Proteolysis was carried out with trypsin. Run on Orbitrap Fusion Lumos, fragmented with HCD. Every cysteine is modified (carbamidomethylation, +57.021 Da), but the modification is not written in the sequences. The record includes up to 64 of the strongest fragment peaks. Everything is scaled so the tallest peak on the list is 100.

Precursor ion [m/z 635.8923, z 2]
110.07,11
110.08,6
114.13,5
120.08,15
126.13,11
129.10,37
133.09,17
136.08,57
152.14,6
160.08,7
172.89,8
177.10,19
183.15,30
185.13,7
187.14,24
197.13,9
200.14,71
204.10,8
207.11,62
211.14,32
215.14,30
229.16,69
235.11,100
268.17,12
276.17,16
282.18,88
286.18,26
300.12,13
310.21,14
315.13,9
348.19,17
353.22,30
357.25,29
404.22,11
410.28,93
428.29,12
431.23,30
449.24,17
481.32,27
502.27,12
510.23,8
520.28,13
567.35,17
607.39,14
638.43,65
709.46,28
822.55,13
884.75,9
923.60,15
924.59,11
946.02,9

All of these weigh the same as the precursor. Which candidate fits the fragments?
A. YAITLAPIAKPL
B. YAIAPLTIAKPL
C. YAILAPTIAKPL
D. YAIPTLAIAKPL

Option: A; peptide: YAITLAPIAKPL.

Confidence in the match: 99%
Identified fragments: 235.11 [b2]; 410.28 [y4-H2O]; 282.18 [internal-LAP]; 229.16 [y2]; 638.43 [y6]; 207.11 [a2]; 136.08 [immonium Y]; 211.14 [y2-H2O]; 431.23 [b4-H2O]; 353.22 [internal-APIA]; 357.25 [y3]; 709.46 [y7]; 286.18 [internal-AIT]; 449.24 [b4]; 348.19 [b3]; 923.60 [y9]; 822.55 [y8]; 428.29 [y4]; 268.17 [internal-AIT-H2O]